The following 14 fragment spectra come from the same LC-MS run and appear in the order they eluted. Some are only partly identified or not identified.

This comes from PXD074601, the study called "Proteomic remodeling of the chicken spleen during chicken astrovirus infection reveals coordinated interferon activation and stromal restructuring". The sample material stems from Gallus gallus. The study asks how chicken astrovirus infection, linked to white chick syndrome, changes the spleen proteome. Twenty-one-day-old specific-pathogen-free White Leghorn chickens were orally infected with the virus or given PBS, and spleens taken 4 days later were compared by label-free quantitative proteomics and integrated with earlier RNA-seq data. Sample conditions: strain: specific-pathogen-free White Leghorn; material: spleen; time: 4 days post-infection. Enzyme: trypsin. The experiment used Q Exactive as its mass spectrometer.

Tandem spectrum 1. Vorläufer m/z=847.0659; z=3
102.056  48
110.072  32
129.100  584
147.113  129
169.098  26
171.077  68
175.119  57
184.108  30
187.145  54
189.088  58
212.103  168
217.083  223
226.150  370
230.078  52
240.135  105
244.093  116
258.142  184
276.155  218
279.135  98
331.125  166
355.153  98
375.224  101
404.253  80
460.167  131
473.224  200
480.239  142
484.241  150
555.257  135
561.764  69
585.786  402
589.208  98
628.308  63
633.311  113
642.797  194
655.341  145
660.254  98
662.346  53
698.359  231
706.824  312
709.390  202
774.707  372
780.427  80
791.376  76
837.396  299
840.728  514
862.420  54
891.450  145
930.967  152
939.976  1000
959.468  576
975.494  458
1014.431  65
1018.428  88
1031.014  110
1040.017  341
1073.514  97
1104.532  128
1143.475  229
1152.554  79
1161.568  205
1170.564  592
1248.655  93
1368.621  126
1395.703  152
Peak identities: y1 = 147.113 | y2 = 276.155 | y3 = 404.253 | y5 = 662.346 | y6 = 791.376 | y7 = 862.420 | y8 = 959.468 | y8^2+ = 480.239 | y9 = 1073.514 | y10 = 1170.564 | y10^2+ = 585.786 | y12 = 1395.703 | y12^2+ = 698.359 | y15^2+ = 891.450 | y16^2+ = 939.976 | y17^2+ = 975.494 | y18^2+ = 1040.017 | y19^2+ = 1104.532 | y20^2+ = 1161.568 | y20^3+ = 774.707 | b2 = 217.083 | b3 = 331.125 | b4 = 460.167 | b5 = 589.208 | b6 = 660.254 | b9 = 1014.431 | b10 = 1143.475 | b12 = 1368.621 | y2-H2O = 258.142 | y10-H2O = 1152.554 | y16-H2O^2+ = 930.967 | y18-H2O^2+ = 1031.014 | a2 = 189.088 | prec-H2O^3+ = 840.728 | int. AP = 169.098 | int. PN-CO = 184.108 | int. PN = 212.103 | int. DN = 230.078 | int. NE = 244.093 | int. PKEE = 484.241 | int. PKEEPK = 709.390 | immonium E = 102.056
Likeliest peptide: TDNEEAPKEEPKPNPAEEEKEK picked at isotope +1
Estimated confidence: secure, 99%

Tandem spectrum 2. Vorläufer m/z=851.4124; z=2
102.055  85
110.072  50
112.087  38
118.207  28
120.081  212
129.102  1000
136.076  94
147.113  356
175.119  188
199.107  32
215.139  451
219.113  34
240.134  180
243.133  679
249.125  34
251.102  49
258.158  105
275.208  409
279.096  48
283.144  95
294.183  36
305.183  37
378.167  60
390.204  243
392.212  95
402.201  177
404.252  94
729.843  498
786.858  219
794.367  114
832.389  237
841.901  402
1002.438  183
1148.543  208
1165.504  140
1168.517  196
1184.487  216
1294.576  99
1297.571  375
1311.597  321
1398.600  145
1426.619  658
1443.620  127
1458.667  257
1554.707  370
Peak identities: y1 = 147.113 | y2 = 275.208 | y3 = 404.252 | y9 = 1148.543 | y10 = 1311.597 | y11 = 1458.667 | y11^2+ = 729.843 | y12^2+ = 794.367 | b2 = 243.133 | b3 = 390.204 | b9 = 1168.517 | b10 = 1297.571 | b11 = 1426.619 | b12 = 1554.707 | y1-H2O = 129.102 | y10-NH3 = 1294.576 | a2 = 215.139 | prec-H2O^2+ = 841.901 | int. YS = 251.102 | immonium E = 102.055 | immonium R-NH3 = 112.087 | immonium F = 120.081 | immonium Y = 136.076
Likeliest peptide: LEFYSNREEEEKK picked at isotope +1
Estimated confidence: secure, 99%

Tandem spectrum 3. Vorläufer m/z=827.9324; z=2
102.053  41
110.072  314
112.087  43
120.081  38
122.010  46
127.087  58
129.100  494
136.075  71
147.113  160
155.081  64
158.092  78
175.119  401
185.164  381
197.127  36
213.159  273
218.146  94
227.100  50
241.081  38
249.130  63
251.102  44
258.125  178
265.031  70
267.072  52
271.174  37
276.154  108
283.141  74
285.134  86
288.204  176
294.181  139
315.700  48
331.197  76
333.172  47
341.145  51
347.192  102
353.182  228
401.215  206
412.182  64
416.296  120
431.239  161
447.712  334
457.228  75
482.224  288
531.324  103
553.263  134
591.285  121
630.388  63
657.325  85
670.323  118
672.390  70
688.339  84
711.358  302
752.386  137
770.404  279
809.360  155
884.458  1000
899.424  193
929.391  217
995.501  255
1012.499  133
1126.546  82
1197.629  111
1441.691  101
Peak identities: y1 = 147.113 | y2 = 294.181 | y3 = 431.239 | y5 = 688.339 | y7 = 884.458 | y10 = 1197.629 | y12 = 1441.691 | b2 = 213.159 | b4 = 457.228 | b7 = 770.404 | y1-H2O = 129.100 | y5-H2O = 670.323 | y8-NH3 = 995.501 | b7-H2O = 752.386 | a2 = 185.164 | int. PVEQH = 591.285 | immonium H = 110.072 | immonium F = 120.081
Likeliest peptide: VLEDGKQPVEQHFK picked at isotope +1
Estimated confidence: secure, 99%

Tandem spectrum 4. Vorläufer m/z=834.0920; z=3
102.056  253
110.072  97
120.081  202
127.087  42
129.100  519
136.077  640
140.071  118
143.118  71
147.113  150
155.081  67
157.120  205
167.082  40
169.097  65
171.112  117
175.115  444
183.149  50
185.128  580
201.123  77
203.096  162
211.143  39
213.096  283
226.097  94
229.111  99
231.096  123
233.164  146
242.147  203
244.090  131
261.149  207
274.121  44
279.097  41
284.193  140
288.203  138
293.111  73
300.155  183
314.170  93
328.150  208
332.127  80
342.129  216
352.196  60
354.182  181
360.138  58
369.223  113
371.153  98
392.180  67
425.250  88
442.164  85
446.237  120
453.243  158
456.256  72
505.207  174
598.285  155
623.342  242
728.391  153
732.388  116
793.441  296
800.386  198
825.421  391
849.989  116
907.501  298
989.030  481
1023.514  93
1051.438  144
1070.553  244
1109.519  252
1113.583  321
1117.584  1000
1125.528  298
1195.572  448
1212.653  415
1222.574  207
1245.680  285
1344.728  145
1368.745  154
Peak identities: y1 = 175.115 | y10 = 1117.584 | y11 = 1245.680 | y11^2+ = 623.342 | y12 = 1344.728 | y14^2+ = 793.441 | y15^2+ = 849.989 | y16^2+ = 907.501 | y17^2+ = 989.030 | y18^2+ = 1070.553 | b2 = 231.096 | b3 = 360.138 | y13-NH3^2+ = 728.391 | b3-H2O = 342.129 | a1 = 102.056 | int. YDI = 392.180 | immonium Y = 136.077
Likeliest peptide: ETEYYDILQVKPTASSEEIKR picked at isotope +1
Estimated confidence: probable, 90%

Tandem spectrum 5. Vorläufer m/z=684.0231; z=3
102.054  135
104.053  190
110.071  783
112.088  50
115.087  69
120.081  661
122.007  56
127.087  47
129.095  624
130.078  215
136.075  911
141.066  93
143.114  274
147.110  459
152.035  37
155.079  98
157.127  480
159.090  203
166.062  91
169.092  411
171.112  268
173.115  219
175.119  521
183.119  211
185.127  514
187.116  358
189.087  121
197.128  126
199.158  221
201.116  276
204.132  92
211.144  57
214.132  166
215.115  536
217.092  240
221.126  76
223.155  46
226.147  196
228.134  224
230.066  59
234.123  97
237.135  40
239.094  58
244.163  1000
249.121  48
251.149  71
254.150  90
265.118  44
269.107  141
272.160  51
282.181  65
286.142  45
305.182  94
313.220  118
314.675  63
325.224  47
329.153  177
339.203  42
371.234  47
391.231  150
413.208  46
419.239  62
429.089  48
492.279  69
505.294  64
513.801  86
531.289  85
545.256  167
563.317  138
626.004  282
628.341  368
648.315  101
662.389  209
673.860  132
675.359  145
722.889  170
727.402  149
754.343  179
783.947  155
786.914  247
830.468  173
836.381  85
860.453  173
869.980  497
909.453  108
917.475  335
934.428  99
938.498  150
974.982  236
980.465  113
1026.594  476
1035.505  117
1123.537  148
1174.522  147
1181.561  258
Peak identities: y1 = 147.110 | y2 = 244.163 | y3 = 391.231 | y4 = 492.279 | y5 = 563.317 | y6 = 662.389 | y13^2+ = 722.889 | y14^2+ = 786.914 | y15^2+ = 860.453 | y16^2+ = 917.475 | y17^2+ = 974.982 | b10 = 1174.522 | int. VAT-H2O = 254.150 | int. VAT = 272.160 | immonium R-NH3 = 112.088 | immonium F = 120.081
Likeliest peptide: VDNFQSRPDDIVVATFPK picked at isotope +2
Estimated confidence: secure, 99%

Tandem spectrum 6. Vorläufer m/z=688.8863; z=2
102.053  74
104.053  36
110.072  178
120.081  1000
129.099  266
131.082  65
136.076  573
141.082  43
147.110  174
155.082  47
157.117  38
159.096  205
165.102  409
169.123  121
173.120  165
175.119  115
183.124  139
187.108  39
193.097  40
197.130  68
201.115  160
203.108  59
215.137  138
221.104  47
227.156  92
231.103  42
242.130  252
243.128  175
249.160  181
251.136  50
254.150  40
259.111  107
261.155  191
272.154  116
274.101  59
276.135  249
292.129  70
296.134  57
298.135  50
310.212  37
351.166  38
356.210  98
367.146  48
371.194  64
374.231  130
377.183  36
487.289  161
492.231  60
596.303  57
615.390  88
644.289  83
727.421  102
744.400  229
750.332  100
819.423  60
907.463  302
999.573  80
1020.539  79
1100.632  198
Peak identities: y1 = 147.110 | y2 = 261.155 | y5 = 615.390 | y9 = 999.573 | y10 = 1100.632 | b2 = 276.135 | b3 = 377.183 | b2-NH3 = 259.111 | int. TGD = 274.101 | immonium F = 120.081
Likeliest peptide: FQTGDVIQIINK picked at isotope +1
Estimated confidence: uncertain, 50%
Other possibilities: none of these, uncertain, 50%

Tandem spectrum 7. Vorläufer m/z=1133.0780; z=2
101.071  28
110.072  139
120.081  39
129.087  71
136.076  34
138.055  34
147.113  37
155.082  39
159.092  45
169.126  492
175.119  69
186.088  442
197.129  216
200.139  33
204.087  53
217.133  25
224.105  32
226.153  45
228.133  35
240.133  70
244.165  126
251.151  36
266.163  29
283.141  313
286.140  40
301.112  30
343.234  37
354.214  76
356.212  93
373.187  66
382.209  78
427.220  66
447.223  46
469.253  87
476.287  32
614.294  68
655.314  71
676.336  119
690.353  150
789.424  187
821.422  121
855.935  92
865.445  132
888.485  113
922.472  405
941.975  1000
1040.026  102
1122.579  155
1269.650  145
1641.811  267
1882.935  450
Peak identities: y1 = 147.113 | y5 = 469.253 | y7 = 655.314 | y9 = 865.445 | y10 = 922.472 | y12 = 1122.579 | y13 = 1269.650 | y16 = 1641.811 | y16^2+ = 821.422 | y19 = 1882.935 | y19^2+ = 941.975 | y21^2+ = 1040.026 | b2 = 186.088 | b3 = 283.141 | b4 = 382.209 | y14-H2O^2+ = 690.353 | y17-H2O^2+ = 855.935 | a4 = 354.214 | int. PG = 155.082 | int. PV = 197.129 | int. GEGG = 301.112 | int. PFQ = 373.187 | int. PGSPFQ = 614.294 | immonium Q = 101.071 | immonium H = 110.072 | immonium F = 120.081
Likeliest peptide: GQPVPGSPFQFTVGPLGEGGAHK picked at isotope +1
Estimated confidence: secure, 99%

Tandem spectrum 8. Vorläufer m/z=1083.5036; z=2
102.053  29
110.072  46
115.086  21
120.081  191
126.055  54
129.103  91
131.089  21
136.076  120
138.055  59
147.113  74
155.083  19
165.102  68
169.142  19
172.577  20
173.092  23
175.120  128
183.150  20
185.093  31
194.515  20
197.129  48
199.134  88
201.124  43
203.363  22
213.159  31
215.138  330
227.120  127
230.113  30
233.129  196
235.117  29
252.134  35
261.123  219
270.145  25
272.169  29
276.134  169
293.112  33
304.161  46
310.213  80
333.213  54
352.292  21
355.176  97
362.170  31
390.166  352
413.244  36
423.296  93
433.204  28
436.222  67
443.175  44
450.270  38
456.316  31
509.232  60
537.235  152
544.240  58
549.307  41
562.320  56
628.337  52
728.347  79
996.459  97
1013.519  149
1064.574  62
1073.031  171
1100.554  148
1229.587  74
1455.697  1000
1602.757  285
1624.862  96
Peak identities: y1 = 175.120 | y2 = 304.161 | y8 = 1013.519 | y9 = 1100.554 | y10 = 1229.587 | y12 = 1455.697 | y12^2+ = 728.347 | y13 = 1602.757 | y16^2+ = 996.459 | b2 = 173.092 | b3 = 270.145 | b4 = 433.204 | b2-H2O = 155.083 | b3-H2O = 252.134 | b5-H2O = 544.240 | int. SP = 185.093 | int. PY-CO = 233.129 | int. PY = 261.123 | int. YE = 293.112 | int. PYE = 390.166 | int. PEES = 443.175 | int. PYEF = 537.235 | immonium E = 102.053 | immonium F = 120.081 | immonium Y = 136.076
Likeliest peptide: TAPYEFPEESPIEQLEER picked at isotope +2
Estimated confidence: probable, 90%

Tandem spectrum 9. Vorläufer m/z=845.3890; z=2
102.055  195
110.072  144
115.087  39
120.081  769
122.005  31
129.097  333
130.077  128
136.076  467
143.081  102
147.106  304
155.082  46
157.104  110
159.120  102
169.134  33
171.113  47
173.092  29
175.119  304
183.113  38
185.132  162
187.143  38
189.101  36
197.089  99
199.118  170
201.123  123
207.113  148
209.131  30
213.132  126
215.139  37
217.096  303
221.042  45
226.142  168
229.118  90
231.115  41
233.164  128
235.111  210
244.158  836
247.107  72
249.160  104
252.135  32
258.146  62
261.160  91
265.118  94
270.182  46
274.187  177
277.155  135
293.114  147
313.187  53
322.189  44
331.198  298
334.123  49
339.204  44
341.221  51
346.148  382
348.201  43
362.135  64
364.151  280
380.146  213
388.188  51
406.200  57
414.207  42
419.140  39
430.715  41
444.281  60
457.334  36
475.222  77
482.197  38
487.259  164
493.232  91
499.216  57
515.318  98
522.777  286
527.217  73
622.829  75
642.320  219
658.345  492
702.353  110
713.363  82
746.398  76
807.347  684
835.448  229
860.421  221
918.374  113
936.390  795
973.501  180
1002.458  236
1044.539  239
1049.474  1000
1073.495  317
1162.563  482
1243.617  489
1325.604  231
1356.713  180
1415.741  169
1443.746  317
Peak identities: y1 = 175.119 | y2 = 274.187 | y6 = 658.345 | y7 = 807.347 | y8 = 936.390 | y9 = 1049.474 | y10 = 1162.563 | y11 = 1325.604 | b2 = 235.111 | b3 = 364.151 | b4 = 527.217 | y8-H2O = 918.374 | b2-H2O = 217.096 | a2 = 207.113 | a4 = 499.216 | int. SEY-H2O = 362.135 | int. SEY = 380.146 | int. EYL-H2O = 388.188 | int. EYL = 406.200 | int. SEYL = 493.232 | immonium E = 102.055 | immonium F = 120.081 | immonium Y = 136.076
Likeliest peptide: FSEYLLEC(+45.99)PSAEVR picked at isotope +1
Estimated confidence: secure, 99%

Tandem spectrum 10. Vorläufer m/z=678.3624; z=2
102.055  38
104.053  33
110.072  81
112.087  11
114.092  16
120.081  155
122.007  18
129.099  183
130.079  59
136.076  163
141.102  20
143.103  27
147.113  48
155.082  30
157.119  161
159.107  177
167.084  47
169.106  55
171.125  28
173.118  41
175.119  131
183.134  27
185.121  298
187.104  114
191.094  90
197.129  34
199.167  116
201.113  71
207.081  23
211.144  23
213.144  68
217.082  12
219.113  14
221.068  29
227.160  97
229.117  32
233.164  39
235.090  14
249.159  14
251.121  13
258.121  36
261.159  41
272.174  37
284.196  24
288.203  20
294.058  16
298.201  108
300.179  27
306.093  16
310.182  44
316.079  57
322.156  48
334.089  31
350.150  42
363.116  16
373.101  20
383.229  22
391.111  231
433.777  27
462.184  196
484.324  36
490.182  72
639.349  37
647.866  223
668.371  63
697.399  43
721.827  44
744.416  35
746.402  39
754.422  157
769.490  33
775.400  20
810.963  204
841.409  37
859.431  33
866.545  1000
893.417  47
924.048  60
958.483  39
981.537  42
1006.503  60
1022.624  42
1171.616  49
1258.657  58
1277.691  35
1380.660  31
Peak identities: y1 = 175.119 | y2 = 288.203 | y4 = 484.324 | y7 = 769.490 | y8 = 866.545 | y8^2+ = 433.777 | y10 = 1022.624 | y11 = 1171.616 | y12 = 1258.657 | b3 = 334.089 | b4 = 391.111 | b5 = 490.182 | b2-H2O = 167.084 | b3-H2O = 316.079 | b4-H2O = 373.101 | a3 = 306.093 | a4 = 363.116 | a5 = 462.184 | int. SC(+45.99)G = 294.058 | int. PAIT = 383.229 | immonium R-NH3 = 112.087
Likeliest peptide: PSC(+45.99)GVPAITPVIR
Estimated confidence: secure, 99%

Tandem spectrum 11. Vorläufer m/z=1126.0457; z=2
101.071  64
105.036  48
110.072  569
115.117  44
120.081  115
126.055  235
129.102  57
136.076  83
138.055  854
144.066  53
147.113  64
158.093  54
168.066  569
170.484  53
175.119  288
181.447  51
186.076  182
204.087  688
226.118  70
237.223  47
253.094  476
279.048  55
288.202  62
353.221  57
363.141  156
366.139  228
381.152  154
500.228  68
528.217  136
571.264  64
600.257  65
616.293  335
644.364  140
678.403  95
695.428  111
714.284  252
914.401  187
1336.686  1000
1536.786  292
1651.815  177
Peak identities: y1 = 175.119 | y2 = 288.202 | y5 = 695.428 | y11 = 1336.686 | y13 = 1536.786 | y14 = 1651.815 | b2 = 253.094 | b3 = 381.152 | b4 = 528.217 | b6 = 714.284 | b8 = 914.401 | y1-NH3 = 158.093 | y5-NH3 = 678.403 | b3-H2O = 363.141 | a4 = 500.228 | immonium Q = 101.071 | immonium H = 110.072 | immonium F = 120.081
Likeliest peptide: HDQFADSLPASEQEFIFIR picked at isotope +1
Estimated confidence: secure, 99%

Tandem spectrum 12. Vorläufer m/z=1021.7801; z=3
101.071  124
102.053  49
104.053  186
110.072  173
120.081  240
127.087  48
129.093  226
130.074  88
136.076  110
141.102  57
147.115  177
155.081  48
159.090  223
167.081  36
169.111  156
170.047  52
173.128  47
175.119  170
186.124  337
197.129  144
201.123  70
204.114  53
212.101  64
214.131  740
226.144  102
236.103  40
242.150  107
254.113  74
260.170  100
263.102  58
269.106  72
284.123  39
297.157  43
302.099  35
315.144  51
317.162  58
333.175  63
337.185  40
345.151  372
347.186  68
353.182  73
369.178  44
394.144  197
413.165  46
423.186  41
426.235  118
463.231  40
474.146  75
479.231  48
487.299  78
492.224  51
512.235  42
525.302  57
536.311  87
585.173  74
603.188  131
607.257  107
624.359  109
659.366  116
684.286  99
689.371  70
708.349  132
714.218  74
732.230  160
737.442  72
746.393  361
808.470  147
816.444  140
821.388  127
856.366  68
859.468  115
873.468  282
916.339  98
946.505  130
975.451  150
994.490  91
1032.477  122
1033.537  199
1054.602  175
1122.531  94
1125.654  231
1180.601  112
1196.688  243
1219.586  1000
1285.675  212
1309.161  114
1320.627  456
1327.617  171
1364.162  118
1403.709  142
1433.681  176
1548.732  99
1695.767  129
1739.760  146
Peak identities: y1 = 175.119 | y6 = 689.371 | y7 = 746.393 | y8 = 859.468 | y9 = 946.505 | y10 = 1033.537 | y11 = 1180.601 | b2 = 242.150 | y2-NH3^2+ = 130.074 | a1 = 101.071 | immonium M = 104.053 | immonium H = 110.072 | immonium F = 120.081 | immonium W = 159.090
Likeliest peptide: QLSESGFC(+45.99)TGHEPDSMEFSSLGGWVATR picked at isotope +2
Estimated confidence: probable, 90%

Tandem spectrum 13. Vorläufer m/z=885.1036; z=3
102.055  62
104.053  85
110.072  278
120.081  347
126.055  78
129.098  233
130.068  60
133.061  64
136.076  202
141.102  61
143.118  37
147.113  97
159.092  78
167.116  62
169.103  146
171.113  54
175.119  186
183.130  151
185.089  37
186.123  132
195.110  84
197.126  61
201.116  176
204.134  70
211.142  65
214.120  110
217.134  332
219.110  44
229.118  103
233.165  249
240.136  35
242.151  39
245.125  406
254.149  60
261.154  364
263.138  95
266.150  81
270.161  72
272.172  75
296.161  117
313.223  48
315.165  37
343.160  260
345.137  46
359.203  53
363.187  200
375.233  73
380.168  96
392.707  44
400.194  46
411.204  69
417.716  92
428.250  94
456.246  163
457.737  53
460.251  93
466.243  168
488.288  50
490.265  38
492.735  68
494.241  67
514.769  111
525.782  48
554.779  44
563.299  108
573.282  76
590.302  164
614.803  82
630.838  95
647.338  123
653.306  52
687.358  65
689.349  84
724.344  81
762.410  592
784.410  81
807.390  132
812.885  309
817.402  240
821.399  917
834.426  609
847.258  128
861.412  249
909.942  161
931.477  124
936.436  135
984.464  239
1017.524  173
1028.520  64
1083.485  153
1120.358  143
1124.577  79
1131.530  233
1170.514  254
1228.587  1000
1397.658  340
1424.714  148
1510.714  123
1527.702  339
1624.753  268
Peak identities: y1 = 175.119 | y2 = 272.172 | y5 = 653.306 | y6 = 724.344 | y7 = 821.399 | y7^2+ = 411.204 | y8 = 984.464 | y8^2+ = 492.735 | y9 = 1131.530 | y10 = 1228.587 | y10^2+ = 614.803 | y13 = 1527.702 | y14 = 1624.753 | y14^2+ = 812.885 | y15^2+ = 861.412 | y16^2+ = 909.942 | b3 = 380.168 | b5 = 590.302 | b6 = 687.358 | b7 = 834.426 | b7^2+ = 417.716 | b8 = 931.477 | b8^2+ = 466.243 | b9 = 1028.520 | b9^2+ = 514.769 | b10^2+ = 563.299 | b12^2+ = 647.338 | b13 = 1424.714 | b5-NH3 = 573.282 | b7-NH3 = 817.402 | b10-NH3^2+ = 554.779 | int. PL = 211.142 | int. PPA = 266.150 | int. PPPAM = 494.241 | immonium M = 104.053 | immonium H = 110.072 | immonium F = 120.081 | immonium Y = 136.076
Likeliest peptide: QNHPLPFPPPPAMPFYPASMYPR picked at isotope +1
Estimated confidence: secure, 98%

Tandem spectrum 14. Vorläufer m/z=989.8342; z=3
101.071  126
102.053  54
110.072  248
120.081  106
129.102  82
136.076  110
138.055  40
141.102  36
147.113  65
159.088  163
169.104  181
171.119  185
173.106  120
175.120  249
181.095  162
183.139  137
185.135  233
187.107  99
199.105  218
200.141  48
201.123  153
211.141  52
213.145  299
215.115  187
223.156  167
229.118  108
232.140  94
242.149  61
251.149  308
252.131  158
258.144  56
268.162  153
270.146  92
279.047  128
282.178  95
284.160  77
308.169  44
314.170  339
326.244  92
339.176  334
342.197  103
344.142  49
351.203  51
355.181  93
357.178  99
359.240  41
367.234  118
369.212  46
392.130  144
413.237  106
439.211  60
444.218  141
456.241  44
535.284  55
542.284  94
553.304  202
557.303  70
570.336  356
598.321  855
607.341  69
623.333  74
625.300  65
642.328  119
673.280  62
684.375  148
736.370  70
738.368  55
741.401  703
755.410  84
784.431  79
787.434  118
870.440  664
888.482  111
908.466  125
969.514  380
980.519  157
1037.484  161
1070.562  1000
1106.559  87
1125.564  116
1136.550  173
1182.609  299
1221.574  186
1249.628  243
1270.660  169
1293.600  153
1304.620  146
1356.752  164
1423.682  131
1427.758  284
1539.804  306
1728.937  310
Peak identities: y1 = 175.120 | y5 = 570.336 | y6 = 684.375 | y7 = 741.401 | y8 = 870.440 | y9 = 969.514 | y10 = 1070.562 | y12 = 1270.660 | y15 = 1539.804 | y21^2+ = 1106.559 | b2 = 229.118 | b3 = 342.197 | b5 = 642.328 | b6 = 755.410 | y5-NH3 = 553.304 | y24-NH3^2+ = 1304.620 | b5-NH3 = 625.300 | b6-NH3 = 738.368 | a2 = 201.123 | int. PTA = 270.146 | int. PTAS = 357.178 | int. VPTA = 369.212
Likeliest peptide: LDLWNLNNDTEVPTASITVEGNPALNR picked at isotope +1
Estimated confidence: probable, 95%